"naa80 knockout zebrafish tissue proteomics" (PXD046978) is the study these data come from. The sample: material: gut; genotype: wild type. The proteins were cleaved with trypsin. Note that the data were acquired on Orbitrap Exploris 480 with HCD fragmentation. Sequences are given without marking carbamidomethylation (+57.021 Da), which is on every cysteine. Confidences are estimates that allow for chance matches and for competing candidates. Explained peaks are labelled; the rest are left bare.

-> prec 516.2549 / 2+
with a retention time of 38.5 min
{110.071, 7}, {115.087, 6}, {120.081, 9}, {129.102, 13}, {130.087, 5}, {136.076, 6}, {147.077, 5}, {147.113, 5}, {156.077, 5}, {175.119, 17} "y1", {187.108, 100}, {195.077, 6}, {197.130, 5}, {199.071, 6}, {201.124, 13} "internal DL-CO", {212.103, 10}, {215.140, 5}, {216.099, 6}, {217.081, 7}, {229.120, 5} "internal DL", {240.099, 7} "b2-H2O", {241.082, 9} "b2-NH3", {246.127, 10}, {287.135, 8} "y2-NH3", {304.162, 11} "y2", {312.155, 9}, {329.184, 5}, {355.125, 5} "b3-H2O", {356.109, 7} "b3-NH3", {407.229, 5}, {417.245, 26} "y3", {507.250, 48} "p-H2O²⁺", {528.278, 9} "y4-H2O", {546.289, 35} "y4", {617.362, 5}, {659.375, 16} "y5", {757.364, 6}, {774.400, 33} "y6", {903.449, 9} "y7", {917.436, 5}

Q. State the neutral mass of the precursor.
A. (m/z − 1.00728) × 2 = 1030.495 Da.

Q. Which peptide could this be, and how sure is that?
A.
- QEDLELER: almost certain

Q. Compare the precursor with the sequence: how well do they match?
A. The deviation from the calculated m/z of 516.2538 is +2.1 ppm.

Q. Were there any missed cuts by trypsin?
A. None.

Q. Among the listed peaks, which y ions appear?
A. y1, y2, y3, y4, y5, y6 and y7.

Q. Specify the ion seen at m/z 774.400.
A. m/z 774.400 is labelled y6, which refers to the last 6 residues (DLELER), charge 1+.